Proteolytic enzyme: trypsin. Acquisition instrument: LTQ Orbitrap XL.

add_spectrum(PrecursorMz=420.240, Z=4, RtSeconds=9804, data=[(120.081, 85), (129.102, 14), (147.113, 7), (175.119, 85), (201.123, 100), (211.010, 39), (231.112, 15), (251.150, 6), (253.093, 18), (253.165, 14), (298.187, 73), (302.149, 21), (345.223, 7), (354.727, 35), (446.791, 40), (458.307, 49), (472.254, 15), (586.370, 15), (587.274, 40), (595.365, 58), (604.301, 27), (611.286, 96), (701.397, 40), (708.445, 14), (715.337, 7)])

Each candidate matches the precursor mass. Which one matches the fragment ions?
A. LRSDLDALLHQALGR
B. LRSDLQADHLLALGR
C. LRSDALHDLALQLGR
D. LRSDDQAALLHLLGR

LRSDDQAALLHLLGR, option D.

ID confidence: 99%
Ions assigned:
  175.119 y1
  345.223 y3
  458.307 y4
  595.365 y5
  298.187 y5²⁺
  708.445 y6
  354.727 y6²⁺
  446.791 y8²⁺
  472.254 b4
  587.274 b5
  715.337 b6
  253.165 b2-NH3
  251.150 internal-LH